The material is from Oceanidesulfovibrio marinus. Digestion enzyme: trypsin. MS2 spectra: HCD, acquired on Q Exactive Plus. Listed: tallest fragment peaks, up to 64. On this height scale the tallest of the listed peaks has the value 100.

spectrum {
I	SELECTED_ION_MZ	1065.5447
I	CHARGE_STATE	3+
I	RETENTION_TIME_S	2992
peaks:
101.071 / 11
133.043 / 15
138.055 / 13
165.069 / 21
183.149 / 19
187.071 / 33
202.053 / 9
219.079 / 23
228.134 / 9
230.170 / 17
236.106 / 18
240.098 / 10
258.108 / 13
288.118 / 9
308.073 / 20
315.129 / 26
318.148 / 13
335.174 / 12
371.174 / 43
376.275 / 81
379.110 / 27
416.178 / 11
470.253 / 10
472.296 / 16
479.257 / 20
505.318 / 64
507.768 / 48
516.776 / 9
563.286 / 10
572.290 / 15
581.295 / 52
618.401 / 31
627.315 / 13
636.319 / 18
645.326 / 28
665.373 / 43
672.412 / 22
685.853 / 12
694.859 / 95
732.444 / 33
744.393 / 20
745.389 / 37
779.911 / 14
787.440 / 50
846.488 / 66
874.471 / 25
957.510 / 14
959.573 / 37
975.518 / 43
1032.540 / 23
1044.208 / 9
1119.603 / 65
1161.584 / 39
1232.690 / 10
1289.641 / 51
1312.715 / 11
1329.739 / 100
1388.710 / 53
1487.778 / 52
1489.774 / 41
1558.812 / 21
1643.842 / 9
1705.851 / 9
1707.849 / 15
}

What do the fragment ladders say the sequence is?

The precursor appears at m/z 1065.5447 with charge 3+; its neutral mass is 3193.612 Da.

With water plus a proton (19.018) as the starting point, the y ladder from the C-terminus reads:
y1 376.275: +357.257 = K(+229.16)
y2 505.318: +129.043 = E
y3 618.401: +113.083 = L/I
y4 732.444: +114.043 = N
y5 846.488: +114.044 = N
y6 959.573: +113.085 = L/I
y7 1119.603: +160.030 = C(+57.02)
y8 1232.690: +113.087 = L/I
y9 1329.739: +97.049 = P
y10 1489.774: +160.035 = C(+57.02)
y12 1707.849: +218.075 = possibly A + M(+15.99), or M + S
Whole peptide (MH+) minus the last y ion: 1486.77 = a gap that this step does not resolve

b ladder as read from the N-terminus, with a proton (1.007) as the base:
b2 472.296: +471.289 = possibly E + L/I, after taking off the terminal +229.16
b4 672.412: +200.116 = possibly L/I + S, or T + V
b5 787.440: +115.028 = D
b6 874.471: +87.031 = S
b7 975.518: +101.047 = T
b8 1032.540: +57.022 = G
b9 1161.584: +129.044 = E
b10 1289.641: +128.057 = Q
b11 1388.710: +99.069 = V
b12 1487.778: +99.068 = V
b13 1558.812: +71.034 = A
b14 1705.851: +147.039 = M(+15.99)

Result: <gap 471.289><gap 200.116>DSTGEQVVAM[Oxidation]C[Carbamidomethyl]PLC[Carbamidomethyl]LNNLEK[TMT6plex], incomplete where a mass is shown. Leu and Ile weigh the same, so both are written L.

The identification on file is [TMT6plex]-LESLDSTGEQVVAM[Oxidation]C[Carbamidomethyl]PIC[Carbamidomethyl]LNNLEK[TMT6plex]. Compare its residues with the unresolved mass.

471.289 Da is [TMT6plex]-LE, whose residues add up to 471.290.
200.116 Da is SL, whose residues add up to 200.116.
Calculated mass 3193.607 Da; observed 3193.612 Da.

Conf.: 99%
What each peak is: 1329.739 = y9; 376.275 = y1; 846.488 = y5; 1119.603 = y7; 505.318 = y2; 1388.710 = b11; 1487.778 = b12; 1289.641 = b10; 787.440 = b5; 371.174 = int C[Carbamidomethyl]PI; 665.373 = y9^2; 975.518 = b7; 1489.774 = y10; 1161.584 = b9; 959.573 = y6; 745.389 = y10^2; 732.444 = y4; 187.071 = int GE; 618.401 = y3; 379.110 = int AM[Oxidation]C[Carbamidomethyl]; 315.129 = int GEQ; 874.471 = b6; 219.079 = int AM[Oxidation]; 1032.540 = b8; 672.412 = b4; 1558.812 = b13; 308.073 = int M[Oxidation]C[Carbamidomethyl]; 230.170 = cleaved tag; 472.296 = b2; 1707.849 = y12; 133.043 = imm C(cam); 957.510 = b7-18; 318.148 = int VAM[Oxidation]; 258.108 = int EQ; 101.071 = imm Q; 1312.715 = y9-17; 416.178 = int TGEQ; 1232.690 = y8; 240.098 = int EQ-18; 288.118 = int TGE; 228.134 = int QV; 1044.208 = parent-64^3; 1643.842 = y12-64; 1705.851 = b14